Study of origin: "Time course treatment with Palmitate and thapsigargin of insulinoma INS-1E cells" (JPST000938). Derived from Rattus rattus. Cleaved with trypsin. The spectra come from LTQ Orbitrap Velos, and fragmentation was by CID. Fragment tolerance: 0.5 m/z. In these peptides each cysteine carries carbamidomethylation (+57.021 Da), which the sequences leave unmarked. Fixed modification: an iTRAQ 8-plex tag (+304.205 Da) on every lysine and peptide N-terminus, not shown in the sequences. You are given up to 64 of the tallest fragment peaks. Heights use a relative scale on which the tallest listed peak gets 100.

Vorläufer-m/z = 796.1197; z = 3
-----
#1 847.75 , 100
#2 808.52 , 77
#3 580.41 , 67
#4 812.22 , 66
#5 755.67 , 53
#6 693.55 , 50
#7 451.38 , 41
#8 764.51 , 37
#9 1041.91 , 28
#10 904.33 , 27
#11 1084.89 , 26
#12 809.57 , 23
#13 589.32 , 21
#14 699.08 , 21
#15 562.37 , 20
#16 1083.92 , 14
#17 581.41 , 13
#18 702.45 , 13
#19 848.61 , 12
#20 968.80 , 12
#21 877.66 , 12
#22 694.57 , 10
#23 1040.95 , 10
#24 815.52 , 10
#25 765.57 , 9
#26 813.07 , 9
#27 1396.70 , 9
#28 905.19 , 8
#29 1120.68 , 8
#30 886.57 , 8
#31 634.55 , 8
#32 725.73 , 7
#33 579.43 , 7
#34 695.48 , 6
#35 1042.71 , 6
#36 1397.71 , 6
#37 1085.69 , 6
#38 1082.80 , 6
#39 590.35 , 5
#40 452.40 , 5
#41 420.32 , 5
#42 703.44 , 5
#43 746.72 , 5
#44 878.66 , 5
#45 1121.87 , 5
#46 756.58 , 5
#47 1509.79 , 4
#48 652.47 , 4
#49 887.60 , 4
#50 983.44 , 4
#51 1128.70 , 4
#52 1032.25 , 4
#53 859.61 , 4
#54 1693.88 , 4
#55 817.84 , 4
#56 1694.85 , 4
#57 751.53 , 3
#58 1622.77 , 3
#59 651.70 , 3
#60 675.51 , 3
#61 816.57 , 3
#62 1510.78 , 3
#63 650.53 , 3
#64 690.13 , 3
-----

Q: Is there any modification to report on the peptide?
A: Negative.

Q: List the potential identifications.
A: NEFIPTNFEILALEK
Assignment confidence: confident, 99%

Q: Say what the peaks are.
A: y1 451.38, y2 580.41, y3 693.55, y4 764.51, y5 877.66, b4 808.52, b7 1120.68, b9 1396.70, b9++ 699.08, b10 1509.79, b10++ 755.67, b11++ 812.22, b12 1693.88, b12++ 847.75, b13++ 904.33, b14++ 968.80, y2-H2O 562.37, y3-H2O 675.51, y5-H2O 859.61, y1 isotope 452.40, y2 isotope 581.41, y3 isotope 694.57, y4 isotope 765.57, b4 isotope 809.57, y5 isotope 878.66, b7 isotope 1121.87, b9 isotope 1397.71, b10 isotope 1510.78, b12 isotope 1694.85

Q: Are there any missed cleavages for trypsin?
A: None present.

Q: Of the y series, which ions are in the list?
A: y1, y2, y3, y4 and y5.

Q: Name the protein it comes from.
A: Insulin-degrading enzyme (Ide, P35559, Rattus norvegicus), residues 528 to 542.

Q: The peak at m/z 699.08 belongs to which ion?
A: You are looking at b9++ at m/z 699.08, which corresponds to the first 9 residues (NEFIPTNFE), charge 2+.